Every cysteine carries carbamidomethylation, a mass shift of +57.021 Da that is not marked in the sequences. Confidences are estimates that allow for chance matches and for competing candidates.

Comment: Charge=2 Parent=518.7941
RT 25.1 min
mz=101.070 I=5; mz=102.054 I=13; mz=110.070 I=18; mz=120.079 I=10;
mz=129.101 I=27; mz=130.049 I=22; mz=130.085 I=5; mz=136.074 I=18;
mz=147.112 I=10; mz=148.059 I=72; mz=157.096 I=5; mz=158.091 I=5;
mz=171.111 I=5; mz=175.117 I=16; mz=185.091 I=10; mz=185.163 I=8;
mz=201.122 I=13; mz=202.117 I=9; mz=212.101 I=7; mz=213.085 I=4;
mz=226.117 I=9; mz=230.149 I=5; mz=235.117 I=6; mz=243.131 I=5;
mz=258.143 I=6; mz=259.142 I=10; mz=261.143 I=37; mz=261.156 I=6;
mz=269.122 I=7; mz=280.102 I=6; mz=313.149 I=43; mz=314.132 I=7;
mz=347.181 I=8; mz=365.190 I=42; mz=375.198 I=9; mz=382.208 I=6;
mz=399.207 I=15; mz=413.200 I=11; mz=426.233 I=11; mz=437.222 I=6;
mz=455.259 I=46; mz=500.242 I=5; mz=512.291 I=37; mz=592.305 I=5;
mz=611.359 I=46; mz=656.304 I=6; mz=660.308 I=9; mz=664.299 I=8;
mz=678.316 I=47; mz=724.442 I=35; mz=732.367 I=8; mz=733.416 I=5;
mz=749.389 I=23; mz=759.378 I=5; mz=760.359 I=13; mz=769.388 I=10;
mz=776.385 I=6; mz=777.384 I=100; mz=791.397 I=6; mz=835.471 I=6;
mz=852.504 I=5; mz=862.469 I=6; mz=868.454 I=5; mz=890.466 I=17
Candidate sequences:
* (+26.02)-TGQLVLSHR, probability 85%
* something else, probability 15%
Theoretical neutral mass: 1035.5825 Da | Bonds covered: 7 of 8 | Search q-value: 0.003 | From protein: 30S ribosomal protein S1 (rpsA, A5FG81) | Location: 104-112
Matched peaks:
mz=101.070 I=5 annotation=immonium Q; mz=102.054 I=13 annotation=?; mz=110.070 I=18 annotation=immonium H; mz=120.079 I=10 annotation=?;
mz=129.101 I=27 annotation=?; mz=130.049 I=22 annotation=?; mz=130.085 I=5 annotation=?; mz=136.074 I=18 annotation=?;
mz=147.112 I=10 annotation=?; mz=148.059 I=72 annotation=?; mz=157.096 I=5 annotation=a2; mz=158.091 I=5 annotation=y1-NH3;
mz=171.111 I=5 annotation=?; mz=175.117 I=16 annotation=y1; mz=185.091 I=10 annotation=b2; mz=185.163 I=8 annotation=?;
mz=201.122 I=13 annotation=?; mz=202.117 I=9 annotation=?; mz=212.101 I=7 annotation=?; mz=213.085 I=4 annotation=?;
mz=226.117 I=9 annotation=?; mz=230.149 I=5 annotation=?; mz=235.117 I=6 annotation=?; mz=243.131 I=5 annotation=?;
mz=258.143 I=6 annotation=?; mz=259.142 I=10 annotation=?; mz=261.143 I=37 annotation=?; mz=261.156 I=6 annotation=?;
mz=269.122 I=7 annotation=?; mz=280.102 I=6 annotation=?; mz=313.149 I=43 annotation=b3; mz=314.132 I=7 annotation=?;
mz=347.181 I=8 annotation=?; mz=365.190 I=42 annotation=?; mz=375.198 I=9 annotation=?; mz=382.208 I=6 annotation=?;
mz=399.207 I=15 annotation=y3; mz=413.200 I=11 annotation=?; mz=426.233 I=11 annotation=b4; mz=437.222 I=6 annotation=?;
mz=455.259 I=46 annotation=y8 2+; mz=500.242 I=5 annotation=?; mz=512.291 I=37 annotation=y4; mz=592.305 I=5 annotation=?;
mz=611.359 I=46 annotation=y5; mz=656.304 I=6 annotation=?; mz=660.308 I=9 annotation=?; mz=664.299 I=8 annotation=?;
mz=678.316 I=47 annotation=?; mz=724.442 I=35 annotation=y6; mz=732.367 I=8 annotation=?; mz=733.416 I=5 annotation=?;
mz=749.389 I=23 annotation=?; mz=759.378 I=5 annotation=?; mz=760.359 I=13 annotation=?; mz=769.388 I=10 annotation=?;
mz=776.385 I=6 annotation=?; mz=777.384 I=100 annotation=?; mz=791.397 I=6 annotation=?; mz=835.471 I=6 annotation=y7-NH3;
mz=852.504 I=5 annotation=y7; mz=862.469 I=6 annotation=b8; mz=868.454 I=5 annotation=?; mz=890.466 I=17 annotation=?

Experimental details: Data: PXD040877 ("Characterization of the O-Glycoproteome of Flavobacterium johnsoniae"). The analysed material came from Flavobacterium johnsoniae UW101. Sample conditions: strain: UW101; material: soluble fraction; extract: SDS-PAGE gel bands, trypsin digest. The protease here was trypsin. Instrument = Orbitrap Fusion Lumos.